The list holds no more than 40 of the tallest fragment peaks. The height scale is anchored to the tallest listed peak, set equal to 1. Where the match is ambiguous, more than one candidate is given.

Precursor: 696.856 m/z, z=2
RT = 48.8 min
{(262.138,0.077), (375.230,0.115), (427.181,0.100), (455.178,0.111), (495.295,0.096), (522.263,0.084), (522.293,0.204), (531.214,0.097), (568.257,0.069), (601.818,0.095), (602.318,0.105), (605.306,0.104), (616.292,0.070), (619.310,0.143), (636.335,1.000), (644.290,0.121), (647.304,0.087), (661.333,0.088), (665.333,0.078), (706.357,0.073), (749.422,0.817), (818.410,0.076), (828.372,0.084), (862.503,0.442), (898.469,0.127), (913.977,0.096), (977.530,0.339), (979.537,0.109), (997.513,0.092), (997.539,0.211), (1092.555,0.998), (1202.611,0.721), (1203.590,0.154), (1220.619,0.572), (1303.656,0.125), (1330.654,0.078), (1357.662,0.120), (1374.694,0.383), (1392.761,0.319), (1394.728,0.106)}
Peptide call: ATQDDLINFLDK - almost certain
Mods: none | Chemical formula: C61H97N15O22 | Theoretical neutral mass: 1391.6933 Da | Explained intensity: 67% | Backbone bonds with an ion: 10 of 11 | Measured neutral mass: 1391.697 Da | Order taken from the database: D11-K12
Fragment annotation: 636.335: y5, 1092.555: y9, 749.422: y6, 1202.611: y10-H2O, 1220.619: y10, 862.503: y7, 977.530: y8, 522.293: y4, 1203.590: y10-NH3, 619.310: y5-NH3, 1303.656: y11-H2O, 644.290: b6, 375.230: y3, 661.333: y11++, 262.138: y2, 616.292: a6

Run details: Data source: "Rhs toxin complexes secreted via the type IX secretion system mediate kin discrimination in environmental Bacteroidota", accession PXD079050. Sampled organism(s): Chryseobacterium nematophagum. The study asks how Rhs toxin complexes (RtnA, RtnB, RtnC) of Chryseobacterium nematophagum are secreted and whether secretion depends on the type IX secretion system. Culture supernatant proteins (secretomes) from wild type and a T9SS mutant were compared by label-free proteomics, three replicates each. Recorded for this sample: material: culture supernatant (secreted proteins); time: overnight culture; extract: TCA precipitation. The digest was prepared with trypsin. Measurements were performed with timsTOF HT as the instrument.